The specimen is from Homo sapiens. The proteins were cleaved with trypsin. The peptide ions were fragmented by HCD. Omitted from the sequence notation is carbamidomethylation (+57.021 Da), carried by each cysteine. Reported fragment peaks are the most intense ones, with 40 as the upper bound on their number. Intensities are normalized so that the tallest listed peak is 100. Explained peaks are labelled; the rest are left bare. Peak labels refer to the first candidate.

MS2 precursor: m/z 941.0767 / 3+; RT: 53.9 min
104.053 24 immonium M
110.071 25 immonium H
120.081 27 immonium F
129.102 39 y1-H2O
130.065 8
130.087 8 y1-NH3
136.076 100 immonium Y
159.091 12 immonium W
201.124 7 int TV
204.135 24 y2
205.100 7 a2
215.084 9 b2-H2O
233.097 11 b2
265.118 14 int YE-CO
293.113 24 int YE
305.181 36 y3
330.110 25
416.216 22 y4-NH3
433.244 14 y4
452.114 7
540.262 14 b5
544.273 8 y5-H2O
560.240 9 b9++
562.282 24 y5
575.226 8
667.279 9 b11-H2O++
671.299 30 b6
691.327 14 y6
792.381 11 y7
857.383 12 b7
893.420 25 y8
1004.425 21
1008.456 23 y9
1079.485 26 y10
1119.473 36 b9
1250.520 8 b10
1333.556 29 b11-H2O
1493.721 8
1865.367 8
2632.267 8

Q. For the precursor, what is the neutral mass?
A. By the relation M = (m/z − 1.00728) × 3, M is 2820.208 Da.

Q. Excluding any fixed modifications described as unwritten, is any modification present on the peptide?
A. No, there is none to report.

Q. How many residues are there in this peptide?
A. A total of 24 residues.

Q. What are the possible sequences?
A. MTVAHMWFDMTVYEADTTEEQTGK
P(correct): 99%

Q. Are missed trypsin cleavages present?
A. No, none.

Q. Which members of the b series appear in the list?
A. b2, b5, b6, b7, b9 and b10.